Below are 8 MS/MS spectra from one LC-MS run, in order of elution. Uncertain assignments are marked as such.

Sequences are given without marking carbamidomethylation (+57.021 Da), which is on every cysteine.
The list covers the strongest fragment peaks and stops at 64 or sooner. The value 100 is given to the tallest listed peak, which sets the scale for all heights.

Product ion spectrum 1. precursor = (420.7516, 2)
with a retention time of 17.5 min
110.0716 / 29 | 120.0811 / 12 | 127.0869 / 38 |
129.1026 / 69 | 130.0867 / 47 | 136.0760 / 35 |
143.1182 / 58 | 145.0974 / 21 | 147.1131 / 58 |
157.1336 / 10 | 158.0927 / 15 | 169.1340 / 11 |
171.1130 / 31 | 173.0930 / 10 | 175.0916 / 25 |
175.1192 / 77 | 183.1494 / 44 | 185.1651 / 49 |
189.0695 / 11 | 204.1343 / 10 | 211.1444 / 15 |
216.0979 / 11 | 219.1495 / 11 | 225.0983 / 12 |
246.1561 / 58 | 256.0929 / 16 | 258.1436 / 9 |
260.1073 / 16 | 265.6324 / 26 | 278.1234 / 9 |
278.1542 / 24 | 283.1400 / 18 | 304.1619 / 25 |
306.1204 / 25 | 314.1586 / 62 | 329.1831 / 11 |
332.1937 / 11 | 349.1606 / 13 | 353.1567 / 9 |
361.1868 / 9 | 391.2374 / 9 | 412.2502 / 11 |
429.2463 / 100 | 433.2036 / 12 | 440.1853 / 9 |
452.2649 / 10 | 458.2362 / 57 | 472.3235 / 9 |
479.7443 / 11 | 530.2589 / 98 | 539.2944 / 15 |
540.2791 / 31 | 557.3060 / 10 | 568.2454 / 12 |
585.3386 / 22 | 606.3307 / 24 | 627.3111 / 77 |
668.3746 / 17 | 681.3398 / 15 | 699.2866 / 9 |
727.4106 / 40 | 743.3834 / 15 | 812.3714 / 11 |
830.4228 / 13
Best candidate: LGIQPGQK (prob. 0.98)
Calculated mass: 839.4865 Da; Protein's organism: Moorella thermoacetica
Labelled peaks: 429.2463: y4, 129.1026: y1-H2O, 143.1182: a2, 147.1131: y1, 130.0867: y1-NH3, 727.4106: y7, 171.1130: b2, 540.2791: y5-NH3, 283.1400: QPG internal, 332.1937: y3, 557.3060: y5, 258.1436: y2-NH3

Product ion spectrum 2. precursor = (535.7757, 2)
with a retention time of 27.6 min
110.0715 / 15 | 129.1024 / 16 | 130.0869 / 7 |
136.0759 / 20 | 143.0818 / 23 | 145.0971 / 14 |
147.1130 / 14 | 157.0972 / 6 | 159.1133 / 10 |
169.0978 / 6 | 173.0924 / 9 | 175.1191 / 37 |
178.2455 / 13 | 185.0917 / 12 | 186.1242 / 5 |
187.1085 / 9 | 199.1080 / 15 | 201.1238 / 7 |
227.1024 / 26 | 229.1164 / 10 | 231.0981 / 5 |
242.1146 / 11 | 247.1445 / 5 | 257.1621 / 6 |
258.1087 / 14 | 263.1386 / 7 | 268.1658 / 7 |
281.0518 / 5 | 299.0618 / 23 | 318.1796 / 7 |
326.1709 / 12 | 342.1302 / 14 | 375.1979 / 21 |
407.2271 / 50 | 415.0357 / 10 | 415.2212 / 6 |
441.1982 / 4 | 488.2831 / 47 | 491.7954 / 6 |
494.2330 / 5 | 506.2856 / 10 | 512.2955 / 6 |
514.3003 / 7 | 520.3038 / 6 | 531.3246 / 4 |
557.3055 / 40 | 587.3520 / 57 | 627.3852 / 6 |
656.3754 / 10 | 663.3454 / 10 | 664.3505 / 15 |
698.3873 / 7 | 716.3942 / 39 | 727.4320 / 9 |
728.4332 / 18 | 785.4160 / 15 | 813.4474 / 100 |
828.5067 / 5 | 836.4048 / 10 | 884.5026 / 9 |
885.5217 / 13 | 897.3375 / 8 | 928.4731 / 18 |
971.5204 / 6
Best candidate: unassigned
Part of the spectrum fits: VSVEVPAAGNK (2+), giving 147.1130: y1, 187.1085: b2, 318.1796: y3, 415.2212: b4, 557.3055: y6, 656.3754: y7, 785.4160: y8, 971.5204: y10

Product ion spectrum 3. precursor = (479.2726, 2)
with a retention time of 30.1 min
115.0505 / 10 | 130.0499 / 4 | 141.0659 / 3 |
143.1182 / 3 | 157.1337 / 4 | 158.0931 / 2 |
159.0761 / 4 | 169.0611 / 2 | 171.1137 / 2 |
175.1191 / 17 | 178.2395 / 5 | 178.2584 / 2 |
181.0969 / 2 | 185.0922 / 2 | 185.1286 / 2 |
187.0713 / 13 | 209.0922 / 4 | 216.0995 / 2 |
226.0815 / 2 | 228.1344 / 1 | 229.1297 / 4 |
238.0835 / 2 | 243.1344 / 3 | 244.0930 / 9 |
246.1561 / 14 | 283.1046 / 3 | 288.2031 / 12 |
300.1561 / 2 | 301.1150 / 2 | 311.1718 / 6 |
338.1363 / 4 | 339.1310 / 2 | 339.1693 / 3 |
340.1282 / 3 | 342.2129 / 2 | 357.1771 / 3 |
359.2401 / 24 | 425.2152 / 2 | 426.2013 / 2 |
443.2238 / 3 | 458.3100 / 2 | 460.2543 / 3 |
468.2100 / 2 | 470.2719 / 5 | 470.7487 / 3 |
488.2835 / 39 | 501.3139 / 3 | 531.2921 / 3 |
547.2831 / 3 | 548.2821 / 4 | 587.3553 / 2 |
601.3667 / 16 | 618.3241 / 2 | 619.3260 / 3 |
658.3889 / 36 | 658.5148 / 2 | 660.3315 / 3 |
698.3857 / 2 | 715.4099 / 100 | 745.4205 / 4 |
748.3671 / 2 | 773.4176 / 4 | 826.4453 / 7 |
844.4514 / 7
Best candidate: LAGEEVLAR (prob. 0.98)
Calculated mass: 956.5291 Da
Labelled peaks: 359.2401: y3, 175.1191: y1, 246.1561: y2, 844.4514: y8, 826.4453: y8-H2O, 470.2719: precursor-H2O^2+, 773.4176: y7, 157.1337: a2, 229.1297: y2-NH3, 185.1286: b2, 342.2129: y3-NH3, 158.0931: y1-NH3, 458.3100: y4, 587.3553: y5, 698.3857: y6-H2O
Further peaks fit a co-eluting peptide: GGEGGLELAR (2+), giving 115.0505: b2, 244.0930: b3, 301.1150: b4, 488.2835: y4, 601.3667: y5, 658.3889: y6, 715.4099: y7

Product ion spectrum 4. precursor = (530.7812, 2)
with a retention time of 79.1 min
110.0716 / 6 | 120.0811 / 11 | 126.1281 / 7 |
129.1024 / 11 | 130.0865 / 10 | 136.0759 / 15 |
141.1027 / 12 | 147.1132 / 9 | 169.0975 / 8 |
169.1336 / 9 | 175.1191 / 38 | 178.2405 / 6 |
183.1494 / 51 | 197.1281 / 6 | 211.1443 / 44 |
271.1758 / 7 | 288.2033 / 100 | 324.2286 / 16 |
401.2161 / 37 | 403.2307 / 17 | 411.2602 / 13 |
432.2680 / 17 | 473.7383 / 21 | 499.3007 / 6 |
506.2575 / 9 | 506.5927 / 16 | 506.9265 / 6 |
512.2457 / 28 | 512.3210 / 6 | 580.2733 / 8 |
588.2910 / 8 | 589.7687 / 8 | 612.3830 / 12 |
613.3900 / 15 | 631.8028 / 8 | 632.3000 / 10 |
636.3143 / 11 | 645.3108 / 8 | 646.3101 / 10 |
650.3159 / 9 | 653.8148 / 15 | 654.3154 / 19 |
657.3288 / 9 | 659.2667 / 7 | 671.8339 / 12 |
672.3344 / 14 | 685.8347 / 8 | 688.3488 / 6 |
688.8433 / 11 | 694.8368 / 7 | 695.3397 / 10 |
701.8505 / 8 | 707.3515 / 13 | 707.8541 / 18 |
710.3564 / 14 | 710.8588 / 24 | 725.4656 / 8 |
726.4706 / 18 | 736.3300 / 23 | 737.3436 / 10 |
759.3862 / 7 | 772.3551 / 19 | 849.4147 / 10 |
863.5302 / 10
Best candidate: unidentified

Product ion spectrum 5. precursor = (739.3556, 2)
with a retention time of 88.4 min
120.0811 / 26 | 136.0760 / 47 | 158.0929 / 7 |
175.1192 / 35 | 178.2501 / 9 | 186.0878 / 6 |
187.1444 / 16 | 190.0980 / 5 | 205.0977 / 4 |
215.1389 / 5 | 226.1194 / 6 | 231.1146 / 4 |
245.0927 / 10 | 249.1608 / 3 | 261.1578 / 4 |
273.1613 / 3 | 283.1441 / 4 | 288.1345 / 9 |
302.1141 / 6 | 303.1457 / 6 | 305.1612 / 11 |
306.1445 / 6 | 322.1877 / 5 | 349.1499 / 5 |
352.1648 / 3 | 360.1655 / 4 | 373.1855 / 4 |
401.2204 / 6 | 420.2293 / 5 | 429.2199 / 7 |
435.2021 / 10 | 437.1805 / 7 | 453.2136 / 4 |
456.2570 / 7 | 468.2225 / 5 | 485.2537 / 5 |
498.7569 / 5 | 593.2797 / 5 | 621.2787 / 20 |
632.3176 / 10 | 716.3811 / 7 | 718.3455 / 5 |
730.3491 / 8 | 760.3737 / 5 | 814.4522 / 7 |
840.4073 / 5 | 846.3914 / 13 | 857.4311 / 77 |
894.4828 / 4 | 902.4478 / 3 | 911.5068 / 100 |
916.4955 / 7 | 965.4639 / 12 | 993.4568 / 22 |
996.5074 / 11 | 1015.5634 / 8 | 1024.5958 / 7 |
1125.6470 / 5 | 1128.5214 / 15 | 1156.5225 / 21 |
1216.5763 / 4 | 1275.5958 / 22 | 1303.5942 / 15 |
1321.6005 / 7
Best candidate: no peptide assigned
Part of the spectrum fits: FGFTLPGGQALAAAR (2+), giving 175.1192: y1, 205.0977: b2, 352.1648: b3, 453.2136: b4, 814.4522: y9, 911.5068: y10, 1024.5958: y11

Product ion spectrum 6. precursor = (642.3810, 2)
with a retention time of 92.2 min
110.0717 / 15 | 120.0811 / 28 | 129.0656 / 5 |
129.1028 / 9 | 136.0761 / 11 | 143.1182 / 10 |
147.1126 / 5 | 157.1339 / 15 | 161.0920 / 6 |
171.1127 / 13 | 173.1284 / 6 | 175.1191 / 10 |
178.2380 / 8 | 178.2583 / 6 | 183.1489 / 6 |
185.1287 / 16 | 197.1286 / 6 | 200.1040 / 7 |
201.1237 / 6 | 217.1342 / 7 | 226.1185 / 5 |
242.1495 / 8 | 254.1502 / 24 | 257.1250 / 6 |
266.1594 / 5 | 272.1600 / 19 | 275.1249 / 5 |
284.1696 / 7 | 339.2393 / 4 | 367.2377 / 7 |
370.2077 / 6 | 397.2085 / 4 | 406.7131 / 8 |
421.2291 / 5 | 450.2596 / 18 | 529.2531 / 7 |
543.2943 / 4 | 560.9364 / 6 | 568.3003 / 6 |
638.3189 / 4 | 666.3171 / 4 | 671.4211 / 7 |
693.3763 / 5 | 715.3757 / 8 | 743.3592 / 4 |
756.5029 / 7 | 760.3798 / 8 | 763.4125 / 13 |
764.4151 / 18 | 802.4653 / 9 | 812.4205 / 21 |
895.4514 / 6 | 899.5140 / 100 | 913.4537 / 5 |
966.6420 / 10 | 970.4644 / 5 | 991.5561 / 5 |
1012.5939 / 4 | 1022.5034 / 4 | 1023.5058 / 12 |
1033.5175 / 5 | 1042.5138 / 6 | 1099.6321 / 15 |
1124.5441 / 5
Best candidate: ALSLPMLNVAVR (prob. 0.95)
Calculated mass: 1282.7431 Da
Labelled peaks: 899.5140: y8, 254.1502: b3-H2O, 272.1600: b3, 450.2596: y8^2+, 185.1287: b2, 1099.6321: y10, 157.1339: a2, 175.1191: y1, 802.4653: y7, 671.4211: y6, 367.2377: b4-H2O, 1012.5939: y9
Further peaks fit a co-eluting peptide: LGAQLGIFSLHEEGPGFPFFHHK (4+), giving 147.1126: y1, 171.1127: b2, 242.1495: b3, 284.1696: y2, 370.2077: b4, 421.2291: y3, 568.3003: y4, 812.4205: y6

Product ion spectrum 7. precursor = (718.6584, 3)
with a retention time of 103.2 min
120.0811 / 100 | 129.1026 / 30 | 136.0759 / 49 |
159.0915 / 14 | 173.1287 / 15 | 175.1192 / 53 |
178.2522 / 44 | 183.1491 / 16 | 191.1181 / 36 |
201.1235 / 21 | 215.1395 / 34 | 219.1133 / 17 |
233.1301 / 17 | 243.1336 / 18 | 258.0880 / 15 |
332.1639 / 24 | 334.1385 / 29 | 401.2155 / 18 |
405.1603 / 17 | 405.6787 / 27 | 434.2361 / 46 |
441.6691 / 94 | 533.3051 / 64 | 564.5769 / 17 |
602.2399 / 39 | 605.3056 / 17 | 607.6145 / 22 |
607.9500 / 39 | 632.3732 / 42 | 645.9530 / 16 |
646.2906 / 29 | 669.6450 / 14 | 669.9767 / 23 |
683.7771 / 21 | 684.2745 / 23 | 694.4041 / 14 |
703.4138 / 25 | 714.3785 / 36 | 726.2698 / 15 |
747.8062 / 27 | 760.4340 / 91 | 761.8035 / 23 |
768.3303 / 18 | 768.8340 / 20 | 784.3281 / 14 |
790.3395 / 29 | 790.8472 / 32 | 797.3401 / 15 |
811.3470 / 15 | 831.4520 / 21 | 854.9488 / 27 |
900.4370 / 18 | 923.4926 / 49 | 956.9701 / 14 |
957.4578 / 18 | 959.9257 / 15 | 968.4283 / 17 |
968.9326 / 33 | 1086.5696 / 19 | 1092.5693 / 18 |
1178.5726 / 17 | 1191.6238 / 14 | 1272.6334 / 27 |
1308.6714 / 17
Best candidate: unknown

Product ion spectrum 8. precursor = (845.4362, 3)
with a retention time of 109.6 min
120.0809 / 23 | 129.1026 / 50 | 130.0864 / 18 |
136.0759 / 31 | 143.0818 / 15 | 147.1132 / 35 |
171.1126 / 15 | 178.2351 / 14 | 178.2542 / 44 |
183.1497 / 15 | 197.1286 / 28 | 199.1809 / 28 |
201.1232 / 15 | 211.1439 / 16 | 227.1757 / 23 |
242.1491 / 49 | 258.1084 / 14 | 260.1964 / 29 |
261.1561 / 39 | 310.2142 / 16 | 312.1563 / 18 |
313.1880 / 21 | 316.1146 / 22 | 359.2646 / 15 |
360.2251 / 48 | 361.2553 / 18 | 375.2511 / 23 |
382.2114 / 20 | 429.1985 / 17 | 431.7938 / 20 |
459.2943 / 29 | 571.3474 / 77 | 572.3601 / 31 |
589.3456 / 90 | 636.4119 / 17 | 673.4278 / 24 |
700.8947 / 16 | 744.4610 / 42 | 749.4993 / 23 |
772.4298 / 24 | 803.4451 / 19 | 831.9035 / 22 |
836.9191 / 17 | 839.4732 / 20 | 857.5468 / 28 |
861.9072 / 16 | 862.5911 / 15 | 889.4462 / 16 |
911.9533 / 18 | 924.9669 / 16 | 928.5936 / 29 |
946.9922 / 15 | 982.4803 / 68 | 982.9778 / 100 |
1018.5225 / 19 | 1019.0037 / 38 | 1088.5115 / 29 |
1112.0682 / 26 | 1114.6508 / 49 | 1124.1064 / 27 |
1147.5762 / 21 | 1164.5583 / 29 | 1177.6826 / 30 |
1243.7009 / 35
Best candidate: no reliable match

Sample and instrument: Origin (species): Moorella thermoacetica ATCC 39073. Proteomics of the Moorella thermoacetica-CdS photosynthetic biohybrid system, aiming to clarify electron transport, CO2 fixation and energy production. Sample details: strain: ATCC 39073. The proteins were cleaved with trypsin. Precursors were fragmented using HCD; instrument: Orbitrap Fusion Lumos.